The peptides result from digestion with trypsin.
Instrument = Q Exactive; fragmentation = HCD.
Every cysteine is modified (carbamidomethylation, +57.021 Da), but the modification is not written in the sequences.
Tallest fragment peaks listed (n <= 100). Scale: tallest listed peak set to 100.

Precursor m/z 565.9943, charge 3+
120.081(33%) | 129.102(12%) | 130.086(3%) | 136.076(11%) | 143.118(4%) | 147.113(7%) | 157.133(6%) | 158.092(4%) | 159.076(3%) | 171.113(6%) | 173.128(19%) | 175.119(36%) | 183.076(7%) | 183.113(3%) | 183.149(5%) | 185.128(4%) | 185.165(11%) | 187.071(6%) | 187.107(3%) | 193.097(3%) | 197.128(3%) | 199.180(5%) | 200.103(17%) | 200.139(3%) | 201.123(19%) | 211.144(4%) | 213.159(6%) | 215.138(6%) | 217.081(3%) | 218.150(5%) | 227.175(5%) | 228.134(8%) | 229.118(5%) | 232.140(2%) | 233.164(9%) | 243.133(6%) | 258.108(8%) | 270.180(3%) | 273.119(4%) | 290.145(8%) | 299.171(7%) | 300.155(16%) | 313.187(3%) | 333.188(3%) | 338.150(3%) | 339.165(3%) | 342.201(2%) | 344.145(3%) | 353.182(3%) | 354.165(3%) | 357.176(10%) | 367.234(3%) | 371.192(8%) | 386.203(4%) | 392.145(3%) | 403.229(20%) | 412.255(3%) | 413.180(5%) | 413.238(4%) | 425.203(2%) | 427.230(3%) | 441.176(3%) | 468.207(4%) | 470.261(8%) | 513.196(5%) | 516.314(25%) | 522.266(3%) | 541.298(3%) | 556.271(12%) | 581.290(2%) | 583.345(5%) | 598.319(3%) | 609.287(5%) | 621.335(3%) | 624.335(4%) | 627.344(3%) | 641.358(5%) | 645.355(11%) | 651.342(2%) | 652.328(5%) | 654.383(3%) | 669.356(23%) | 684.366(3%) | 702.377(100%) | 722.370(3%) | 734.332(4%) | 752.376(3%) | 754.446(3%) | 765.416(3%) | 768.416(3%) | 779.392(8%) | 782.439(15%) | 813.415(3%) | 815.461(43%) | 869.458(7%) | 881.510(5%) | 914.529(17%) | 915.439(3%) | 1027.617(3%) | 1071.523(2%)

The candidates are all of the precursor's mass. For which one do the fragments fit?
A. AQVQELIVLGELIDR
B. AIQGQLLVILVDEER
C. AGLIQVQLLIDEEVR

A = AQVQELIVLGELIDR. Matched b and y ions by option: 16 for A, 3 for B and 2 for C.

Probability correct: 99%
Peak identities: 143.118 = LG-CO internal, 158.092 = y1-NH3, 159.076 = GE-CO internal, 171.113 = LG internal, 175.119 = y1, 183.076 = b2-NH3, 185.165 = IV-CO internal, 187.071 = GE internal, 199.180 = LI-CO internal, 200.103 = b2, 200.139 = QV-CO internal, 201.123 = ID-CO internal, 213.159 = IV internal, 215.138 = EL-CO internal, 227.175 = LI internal, 228.134 = QV internal, 229.118 = ID internal, 243.133 = EL internal, 258.108 = QE internal, 270.180 = VLG internal, 273.119 = y2-NH3, 290.145 = y2, 299.171 = b3, 300.155 = LGE internal, 339.165 = VQE-H2O internal, 342.201 = LID internal, 353.182 = QEL-H2O internal, 357.176 = VQE internal, 371.192 = QEL internal, 386.203 = y3-NH3, 403.229 = y3, 413.238 = LGEL internal, 427.230 = b4, 470.261 = VQEL internal, 516.314 = y4, 556.271 = b5, 627.344 = y5-H2O, 641.358 = a6, 645.355 = y5, 651.342 = b6-H2O, 652.328 = b6-NH3, 669.356 = b6, 684.366 = y6-H2O, 702.377 = y6, 754.446 = a7, 765.416 = b7-NH3, 782.439 = b7, 815.461 = y7, 881.510 = b8, 914.529 = y8, 1027.617 = y9